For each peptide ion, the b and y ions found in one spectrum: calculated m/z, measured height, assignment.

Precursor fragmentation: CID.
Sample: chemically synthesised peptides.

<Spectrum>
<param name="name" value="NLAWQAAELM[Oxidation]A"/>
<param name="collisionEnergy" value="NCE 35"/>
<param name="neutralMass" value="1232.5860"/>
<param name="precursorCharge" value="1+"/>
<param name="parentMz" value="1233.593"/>
<moz>479.217 485.251 550.254 613.309 621.291 684.346 749.350 755.383 884.426 935.429 997.510 1006.466 1119.550 1144.546</moz>
<rel>0.02 0.02 0.02 0.04 0.10 0.12 0.11 0.14 0.41 0.18 0.76 0.05 0.02 1.00</rel>
<annotation>"y4" "b4" "y5" "b5" "y6" "b6" "y7" "b7" "b8" "y8" "b9" "y9" "y10" "b10"</annotation>
</Spectrum>

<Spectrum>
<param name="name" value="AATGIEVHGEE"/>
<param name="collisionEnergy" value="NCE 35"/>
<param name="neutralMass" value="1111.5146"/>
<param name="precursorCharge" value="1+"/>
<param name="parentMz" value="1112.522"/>
<moz>414.235 471.183 543.277 570.252 642.346 699.294 779.405 812.378 836.426 869.400 965.469 970.448 1041.485</moz>
<rel>0.01 0.53 0.06 0.19 0.08 0.13 0.87 0.03 0.35 0.15 1.00 0.29 0.02</rel>
<annotation>"b5" "y4" "b6" "y5" "b7" "y6" "b8" "y7" "b9" "y8" "b10" "y9" "y10"</annotation>
</Spectrum>

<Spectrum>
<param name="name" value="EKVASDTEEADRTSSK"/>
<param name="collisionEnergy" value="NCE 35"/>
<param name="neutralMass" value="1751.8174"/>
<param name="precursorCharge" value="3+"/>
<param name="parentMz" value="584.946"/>
<moz>258.145 289.666 321.177 357.213 382.698 447.220 511.741 562.265 578.326 619.778 630.309 663.294 693.353 698.813 748.347 764.390 803.863 893.432</moz>
<rel>0.02 0.09 0.11 0.05 0.07 0.04 0.01 0.13 0.02 0.10 0.01 0.35 0.01 0.71 1.00 0.02 0.07 0.02</rel>
<annotation>"b2" "y5++" "y3" "b3" "y7++" "y8++" "y9++" "y10++" "y5" "y11++" "b6" "y12++" "y6" "y13++" "y14++" "y7" "b15++" "y8"</annotation>
</Spectrum>

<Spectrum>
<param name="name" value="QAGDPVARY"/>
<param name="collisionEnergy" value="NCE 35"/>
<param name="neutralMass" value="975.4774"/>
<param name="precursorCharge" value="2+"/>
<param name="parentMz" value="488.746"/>
<moz>182.081 200.103 303.174 338.182 360.687 372.151 389.198 398.209 409.219 424.717 508.288 568.273 605.341 639.310 720.367 777.389 795.411</moz>
<rel>0.09 0.03 0.41 0.11 0.02 0.10 0.09 0.07 0.49 0.04 0.06 0.01 1.00 0.01 0.02 0.12 0.04</rel>
<annotation>"y1" "b2" "y5++" "y2" "y6++" "b4" "y7++" "b8++" "y3" "y8++" "y4" "b6" "y5" "b7" "y6" "y7" "b8"</annotation>
</Spectrum>

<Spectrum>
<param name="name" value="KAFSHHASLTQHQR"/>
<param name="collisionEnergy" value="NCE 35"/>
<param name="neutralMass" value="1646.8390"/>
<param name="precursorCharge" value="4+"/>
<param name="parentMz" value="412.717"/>
<moz>175.119 191.104 220.622 284.651 286.153 303.178 335.175 347.208 354.682 359.856 390.201 391.717 403.544 405.543 433.717 434.240 435.233 440.236 449.230 470.752 483.576 490.259 491.916 507.255 539.281 540.783 568.295 571.299 604.812 607.810 651.327 669.343 673.342</moz>
<rel>0.03 0.02 0.08 0.01 0.02 0.12 0.04 0.02 0.19 0.91 0.08 0.07 0.04 0.07 0.01 0.07 0.21 0.24 0.04 0.45 0.42 0.05 0.03 1.00 0.15 0.07 0.06 0.12 0.04 0.03 0.09 0.04 0.01</rel>
<annotation>"y1" "b5+++" "y3++" "y4++" "b5++" "y2" "y5++" "b3" "b6++" "y9+++" "b7++" "y6++" "b11+++" "y10+++" "b8++" "b4" "y7++" "y3" "b12+++" "y8++" "y12+++" "b9++" "b13+++" "y13+++" "y9++" "b10++" "y4" "b5" "b11++" "y10++" "y11++" "y5" "b12++"</annotation>
</Spectrum>

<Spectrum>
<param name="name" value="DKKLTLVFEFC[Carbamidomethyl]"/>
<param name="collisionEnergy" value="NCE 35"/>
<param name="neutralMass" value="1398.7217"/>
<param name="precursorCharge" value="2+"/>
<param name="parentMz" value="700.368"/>
<moz>244.129 326.117 372.224 455.159 473.292 485.308 537.813 586.356 602.228 611.348 642.855 798.508 814.380 915.428 945.577 1028.512 1074.619 1156.607 1221.688</moz>
<rel>0.03 0.70 0.04 0.06 0.02 0.13 0.04 0.17 0.60 0.20 0.59 1.00 0.12 0.09 0.37 0.05 0.46 0.12 0.32</rel>
<annotation>"b2" "y2" "b3" "y3" "b8++" "b4" "b9++" "b5" "y4" "b10++" "y10++" "b7" "y6" "y7" "b8" "y8" "b9" "y9" "b10"</annotation>
</Spectrum>

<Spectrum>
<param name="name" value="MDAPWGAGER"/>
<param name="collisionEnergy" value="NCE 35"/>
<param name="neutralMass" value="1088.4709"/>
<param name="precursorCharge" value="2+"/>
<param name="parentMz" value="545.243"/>
<moz>175.119 247.075 304.162 318.112 338.164 361.183 386.690 415.165 422.209 432.220 489.242 601.244 658.265 675.321 729.302 772.374 843.411 915.367 958.438</moz>
<rel>0.01 0.30 0.02 0.45 0.03 0.16 0.54 0.04 0.65 0.05 0.25 0.09 0.03 0.14 0.07 1.00 0.29 0.03 0.11</rel>
<annotation>"y1" "b2" "y2" "b3" "y6++" "y3" "y7++" "b4" "y8++" "y4" "y5" "b5" "b6" "y6" "b7" "y7" "y8" "b9" "y9"</annotation>
</Spectrum>

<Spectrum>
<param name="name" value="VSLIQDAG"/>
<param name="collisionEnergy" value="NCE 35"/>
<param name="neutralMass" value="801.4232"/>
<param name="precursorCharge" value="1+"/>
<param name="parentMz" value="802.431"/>
<moz>300.192 390.162 413.276 503.246 541.334 616.330 656.361 703.362 727.398</moz>
<rel>0.03 0.17 0.12 0.10 0.25 0.11 0.54 0.04 1.00</rel>
<annotation>"b3" "y4" "b4" "y5" "b5" "y6" "b6" "y7" "b7"</annotation>
</Spectrum>

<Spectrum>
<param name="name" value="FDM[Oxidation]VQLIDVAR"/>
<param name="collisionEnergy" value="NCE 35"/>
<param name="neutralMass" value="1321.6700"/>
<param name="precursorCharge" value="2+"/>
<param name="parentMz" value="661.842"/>
<moz>246.156 263.103 343.713 345.224 407.743 410.138 460.251 509.206 530.795 573.336 588.308 637.265 686.420 750.349 814.478 863.433 913.547 978.460 1060.582 1077.529 1148.566 1175.609</moz>
<rel>0.11 0.04 0.02 0.16 0.02 0.34 1.00 0.24 0.31 0.70 0.08 0.26 0.74 0.40 0.91 0.54 0.41 0.09 0.08 0.18 0.08 0.02</rel>
<annotation>"y2" "b2" "y6++" "y3" "y7++" "b3" "y4" "b4" "y9++" "y5" "y10++" "b5" "y6" "b6" "y7" "b7" "y8" "b8" "y9" "b9" "b10" "y10"</annotation>
</Spectrum>

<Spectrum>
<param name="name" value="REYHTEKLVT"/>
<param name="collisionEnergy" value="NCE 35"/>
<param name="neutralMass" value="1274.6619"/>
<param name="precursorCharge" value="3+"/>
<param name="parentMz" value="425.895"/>
<moz>219.134 286.151 293.640 344.164 345.705 408.685 414.235 449.214 460.313 472.733 495.766 529.275 578.809 586.273 589.356 687.321 690.403 816.363</moz>
<rel>0.06 0.32 0.28 0.16 0.14 0.12 0.92 0.18 0.06 0.18 0.18 0.38 1.00 0.20 0.10 0.02 0.22 0.06</rel>
<annotation>"y2" "b2" "b4++" "b5++" "y6++" "b6++" "y7++" "b3" "y4" "b7++" "y8++" "b8++" "b9++" "b4" "y5" "b5" "y6" "b6"</annotation>
</Spectrum>

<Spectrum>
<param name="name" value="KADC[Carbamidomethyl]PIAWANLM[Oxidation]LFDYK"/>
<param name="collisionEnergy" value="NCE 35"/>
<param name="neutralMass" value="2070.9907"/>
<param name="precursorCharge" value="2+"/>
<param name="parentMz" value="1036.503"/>
<moz>310.176 315.166 425.203 471.729 475.197 507.247 564.269 565.781 572.250 620.811 658.821 685.334 694.328 750.871 756.371 799.408 824.405 832.391 879.423 881.918 942.450 945.475 963.450 972.455 1013.487 1059.518 1127.530 1130.555 1240.614 1316.634 1387.650 1500.734 1597.808 1647.802 1757.839 1762.829 1872.866 1925.892 1943.903</moz>
<rel>0.31 0.13 0.21 0.03 0.17 0.03 0.03 0.01 0.30 0.03 0.04 0.71 0.07 0.06 0.74 0.14 0.09 0.30 0.24 0.13 0.91 0.17 0.14 0.17 0.59 0.41 0.19 1.00 0.39 1.00 0.96 0.24 0.57 0.24 0.39 0.97 0.06 0.06 0.04</rel>
<annotation>"y2" "b3" "y3" "b8++" "b4" "b9++" "b10++" "y9++" "b5" "b11++" "y10++" "b6" "b12++" "b13++" "b7" "y13++" "b14++" "y6" "y14++" "b15++" "b8" "y7" "b16++" "y16++" "b9" "y8" "b10" "y9" "b11" "y10" "b12" "b13" "y13" "b14" "y14" "b15" "y15" "b16" "y16"</annotation>
</Spectrum>

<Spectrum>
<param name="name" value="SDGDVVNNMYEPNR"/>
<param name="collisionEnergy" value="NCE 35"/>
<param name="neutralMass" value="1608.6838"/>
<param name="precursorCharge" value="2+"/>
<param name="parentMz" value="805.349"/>
<moz>289.162 375.115 386.215 474.183 515.257 573.251 618.296 675.809 678.321 687.294 704.320 761.833 923.404 932.378 1037.447 1095.441 1136.515 1224.484 1235.584 1435.579</moz>
<rel>0.01 0.08 1.00 0.17 0.64 0.16 0.01 0.01 0.51 0.10 0.10 0.03 0.30 0.17 0.85 0.27 0.57 0.64 0.09 0.04</rel>
<annotation>"y2" "b4" "y3" "b5" "y4" "b6" "y10++" "y11++" "y5" "b7" "y12++" "y13++" "y7" "b9" "y8" "b10" "y9" "b11" "y10" "b13"</annotation>
</Spectrum>

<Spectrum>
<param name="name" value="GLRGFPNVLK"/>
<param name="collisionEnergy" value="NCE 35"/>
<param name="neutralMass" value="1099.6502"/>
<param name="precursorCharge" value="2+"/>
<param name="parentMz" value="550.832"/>
<moz>260.197 266.156 314.682 327.214 359.265 371.703 384.235 421.238 465.780 473.308 477.780 522.322 531.304 570.361 628.357 717.429 742.399 774.451 841.468 954.552</moz>
<rel>0.30 0.01 0.02 0.06 0.06 0.14 0.02 0.44 0.02 0.04 0.08 0.20 0.22 0.14 0.03 0.03 0.35 0.10 1.00 0.82</rel>
<annotation>"y2" "b5++" "b6++" "b3" "y3" "b7++" "b4" "b8++" "y8++" "y4" "b9++" "y9++" "b5" "y5" "b6" "y6" "b7" "y7" "b8" "b9"</annotation>
</Spectrum>